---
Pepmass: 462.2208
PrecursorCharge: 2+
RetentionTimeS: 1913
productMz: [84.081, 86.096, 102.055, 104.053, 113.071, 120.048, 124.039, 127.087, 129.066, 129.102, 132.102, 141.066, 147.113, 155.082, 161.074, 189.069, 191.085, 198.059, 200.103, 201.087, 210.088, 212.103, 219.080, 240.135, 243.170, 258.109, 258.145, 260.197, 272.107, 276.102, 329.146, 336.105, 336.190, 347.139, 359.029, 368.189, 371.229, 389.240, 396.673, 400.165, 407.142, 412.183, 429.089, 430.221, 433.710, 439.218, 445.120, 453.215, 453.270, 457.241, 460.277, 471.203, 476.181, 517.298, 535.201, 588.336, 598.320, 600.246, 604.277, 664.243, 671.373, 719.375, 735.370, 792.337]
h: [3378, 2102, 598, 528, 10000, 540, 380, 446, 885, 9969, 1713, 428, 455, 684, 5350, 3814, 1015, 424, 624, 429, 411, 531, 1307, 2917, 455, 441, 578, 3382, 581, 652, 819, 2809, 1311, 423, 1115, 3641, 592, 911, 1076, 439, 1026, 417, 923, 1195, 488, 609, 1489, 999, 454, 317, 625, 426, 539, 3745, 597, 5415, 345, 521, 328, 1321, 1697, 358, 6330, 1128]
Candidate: GMM[Oxidation]AGAEKL, probability 99%
Chemical formula: C37H66N10O13S2
Mass error: +2.0 ppm
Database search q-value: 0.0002
Order not fixed by the main ion series: none
Marked peaks: y7 (735.37) | y6 (588.34) | a2 (161.07) | b2 (189.07) | y5 (517.30) | y7 2+ (368.19) | y2 (260.20) | Imm-K-NH3 (84.08) | int(EK-H2O) (240.14) | b3 (336.11) | Imm-L/I (86.10) | y1 (132.10) | y7-CH4SO (671.37) | b7 (664.24) | y7-CH4SO 2+ (336.19) | int(M[Oxidation]A) (219.08) | parent-CH4SO 2+ (430.22) | b8 (792.34) | b8 2+ (396.67) | b4 (407.14) | int(M[Oxidation]A-CO) (191.09) | parent-H2O 2+ (453.22) | y3 (389.24) | int(AG) (129.07) | int(AGAE) (329.15) | int(M[Oxidation]AG) (276.10) | y4 (460.28) | int(AGA) (200.10) | Imm-E (102.06) | b6 (535.20) | y3-H2O (371.23) | b3-CH4SO (272.11) | int(EK) (258.15) | Imm-M (104.05) | b7-CH4SO (600.25) | y8 2+ (433.71) | y2-NH3 (243.17) | int(GAE) (258.11) | b5-CH4SO (400.17) | int(AE) (201.09) | b6-CH4SO (471.20) | int(M[Oxidation]AGA) (347.14)

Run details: The sample material stems from Homo sapiens. Which protease was used? None; the peptides were measured undigested. Measured on Orbitrap Fusion (HCD).